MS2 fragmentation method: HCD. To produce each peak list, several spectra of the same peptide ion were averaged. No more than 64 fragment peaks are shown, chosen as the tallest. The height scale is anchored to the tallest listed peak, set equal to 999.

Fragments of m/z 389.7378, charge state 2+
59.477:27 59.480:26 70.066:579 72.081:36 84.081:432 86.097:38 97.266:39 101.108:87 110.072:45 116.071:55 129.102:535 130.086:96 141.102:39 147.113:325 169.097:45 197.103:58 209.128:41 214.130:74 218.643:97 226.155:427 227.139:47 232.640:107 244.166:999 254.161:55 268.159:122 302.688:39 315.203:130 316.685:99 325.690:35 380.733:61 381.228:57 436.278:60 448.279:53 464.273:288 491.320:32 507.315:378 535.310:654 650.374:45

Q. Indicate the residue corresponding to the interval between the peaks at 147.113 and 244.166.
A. The observed gap, 97.053, agrees with the residue mass of proline (P), 97.053.

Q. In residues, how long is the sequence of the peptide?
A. Residue count: 7.

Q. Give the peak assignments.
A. 244.166 [y(2)]; 535.310 [b(5)]; 70.066 [immonium P]; 129.102 [y(1)-H2O]; 84.081 [immonium K-NH3]; 226.155 [y(2)-H2O]; 507.315 [a(5)]; 147.113 [y(1)]; 464.273 [b(4)]; 315.203 [y(3)]; 268.159 [b(5)²⁺]; 232.640 [b(4)²⁺]; 316.685 [b(6)²⁺]; 130.086 [y(1)-NH3]; 101.108 [immonium K]; 214.130 [b(2)]; 380.733 [parent-H2O²⁺]; 436.278 [a(4)]; 197.103 [b(2)-NH3]; 381.228 [parent-NH3²⁺]; 227.139 [y(2)-NH3]; 110.072 [immonium H]; 169.097 [int(AP)]; 141.102 [int(AP-CO)]; 86.097 [immonium L/I]

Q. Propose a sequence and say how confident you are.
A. GRLHAPK (confidence 98%)

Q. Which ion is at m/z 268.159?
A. That peak, m/z 268.159, is b(5)²⁺: the first 5 residues (GRLHA), charge 2+.

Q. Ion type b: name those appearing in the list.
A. b2, b4, b5 and b6.

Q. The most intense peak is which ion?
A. m/z 244.166 is identified as y(2), representing the last 2 residues (PK), charge 1+.

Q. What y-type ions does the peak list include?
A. y1, y2 and y3.